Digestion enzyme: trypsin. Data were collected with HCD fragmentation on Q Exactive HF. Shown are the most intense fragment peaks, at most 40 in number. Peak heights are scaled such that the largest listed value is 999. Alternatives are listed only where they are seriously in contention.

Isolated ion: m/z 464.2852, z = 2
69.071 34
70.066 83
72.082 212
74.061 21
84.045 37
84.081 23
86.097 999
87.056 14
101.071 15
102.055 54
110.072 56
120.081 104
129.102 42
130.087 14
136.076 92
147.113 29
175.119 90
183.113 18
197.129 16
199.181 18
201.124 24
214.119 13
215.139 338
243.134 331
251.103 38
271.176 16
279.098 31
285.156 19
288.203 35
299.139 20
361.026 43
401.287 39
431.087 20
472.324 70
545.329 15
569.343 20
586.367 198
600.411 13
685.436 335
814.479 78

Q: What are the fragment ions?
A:
y1 +R 175.119
y2 +L 288.203
y3 +L 401.287
y4 +A 472.324
y5 +N 586.367
y6 +V 685.436
y7 +E 814.479
b2 +IE 243.134
y2-NH3 271.176
y5-NH3 569.343
a2 215.139
int VN 214.119
int VNA 285.156
imm(V) 72.082
imm(E-H2O) 84.045
imm(L/I) 86.097
imm(N) 87.056
imm(E) 102.055

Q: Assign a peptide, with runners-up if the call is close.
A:
1) IEVNALLR (firm)

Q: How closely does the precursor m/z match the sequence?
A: The calculated m/z is 464.2847, so the error is +1.0 ppm.